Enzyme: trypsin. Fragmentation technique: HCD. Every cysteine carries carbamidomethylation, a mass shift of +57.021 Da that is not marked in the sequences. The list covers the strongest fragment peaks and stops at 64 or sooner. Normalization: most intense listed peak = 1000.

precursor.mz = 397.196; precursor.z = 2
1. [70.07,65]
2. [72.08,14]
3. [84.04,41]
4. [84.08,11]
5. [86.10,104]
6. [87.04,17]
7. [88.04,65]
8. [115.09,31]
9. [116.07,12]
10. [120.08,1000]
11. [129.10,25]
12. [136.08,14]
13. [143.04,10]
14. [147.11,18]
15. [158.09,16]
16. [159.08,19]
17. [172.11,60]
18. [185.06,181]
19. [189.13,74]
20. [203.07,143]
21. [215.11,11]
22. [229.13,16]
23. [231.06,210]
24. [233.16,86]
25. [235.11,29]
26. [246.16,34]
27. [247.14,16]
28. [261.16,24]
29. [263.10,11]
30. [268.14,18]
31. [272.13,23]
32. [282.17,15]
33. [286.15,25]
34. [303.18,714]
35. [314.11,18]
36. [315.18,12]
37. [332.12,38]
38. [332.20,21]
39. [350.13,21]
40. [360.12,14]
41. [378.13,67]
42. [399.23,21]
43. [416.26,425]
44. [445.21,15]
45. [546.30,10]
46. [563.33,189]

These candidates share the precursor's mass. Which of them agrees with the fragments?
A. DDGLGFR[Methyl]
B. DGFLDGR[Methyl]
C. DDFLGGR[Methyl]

The answer is C, DDFLGGR[Methyl]. Matched b and y ions stand at 4 for A, 2 for B and 8 for C.

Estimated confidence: 99%
Interpreted peaks:
imm L/I	86.10
a1	88.04
imm F	120.08
y1-NH3	172.11
y1	189.13
a2	203.07
y2-NH3	229.13
b2	231.06
internal FL-CO	233.16
internal DF-CO	235.11
y2	246.16
internal FL	261.16
internal DF	263.10
y5++	282.17
y3-NH3	286.15
y3	303.18
a3	350.13
b3-H2O	360.12
b3	378.13
y4-NH3	399.23
y4	416.26
y5-NH3	546.30
y5	563.33